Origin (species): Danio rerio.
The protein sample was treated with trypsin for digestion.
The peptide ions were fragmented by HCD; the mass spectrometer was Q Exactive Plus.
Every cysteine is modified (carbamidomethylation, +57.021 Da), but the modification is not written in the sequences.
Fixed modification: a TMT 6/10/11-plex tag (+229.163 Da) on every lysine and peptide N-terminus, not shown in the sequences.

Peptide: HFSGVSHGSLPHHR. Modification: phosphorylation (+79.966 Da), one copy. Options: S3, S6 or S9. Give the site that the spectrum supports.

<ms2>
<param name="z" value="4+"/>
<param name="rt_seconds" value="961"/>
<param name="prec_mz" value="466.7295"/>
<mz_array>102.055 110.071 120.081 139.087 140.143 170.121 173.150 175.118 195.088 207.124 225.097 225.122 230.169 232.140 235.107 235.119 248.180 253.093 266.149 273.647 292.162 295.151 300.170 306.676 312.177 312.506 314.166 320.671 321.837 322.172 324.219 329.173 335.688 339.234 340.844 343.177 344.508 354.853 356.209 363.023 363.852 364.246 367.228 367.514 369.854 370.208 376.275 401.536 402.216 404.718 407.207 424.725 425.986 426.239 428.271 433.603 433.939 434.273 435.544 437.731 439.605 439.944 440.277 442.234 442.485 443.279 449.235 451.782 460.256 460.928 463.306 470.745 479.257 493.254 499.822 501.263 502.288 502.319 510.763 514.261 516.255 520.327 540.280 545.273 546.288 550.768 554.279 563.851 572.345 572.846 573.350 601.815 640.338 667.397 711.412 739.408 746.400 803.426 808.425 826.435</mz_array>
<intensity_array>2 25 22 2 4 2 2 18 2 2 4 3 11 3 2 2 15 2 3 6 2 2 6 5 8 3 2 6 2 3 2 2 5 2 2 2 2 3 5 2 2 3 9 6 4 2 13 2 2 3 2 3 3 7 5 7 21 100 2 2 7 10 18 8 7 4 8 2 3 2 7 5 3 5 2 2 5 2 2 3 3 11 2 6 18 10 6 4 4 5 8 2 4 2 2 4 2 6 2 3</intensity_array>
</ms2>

The modification lies on S3, hence HFS[Phospho]GVSHGSLPHHR. It is S3, and not S6, that fits y9^3 at 343.177 and y9^2 at 514.261. Checked against y8^2 at 470.745, y9^2 at 514.261 and y7 at 803.426: S3 fits, no fit for S9.

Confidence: 99%
Labelled peaks:
H immonium	110.071
F immonium	120.081
y1	175.118
y3^2	225.122
whole tag	230.169
y4^2	273.647
b3-H3PO4^2	292.162
y2-NH3	295.151
y2	312.177
y8^3	314.166
b4-H3PO4^2	320.671
a1	339.234
y9^3	343.177
b1	367.228
b5-H3PO4^2	370.208
y7^2	402.216
p-H3PO4^4	442.234
p-H3PO4^4 isotope	442.485
y3	449.235
y8^2	470.745
b8-H3PO4^2	510.763
y9^2	514.261
y4	546.288
b9-H3PO4^2	554.279
b4-H3PO4	640.338
b5-H3PO4	739.408
y6	746.400
y7	803.426
b6-H3PO4	826.435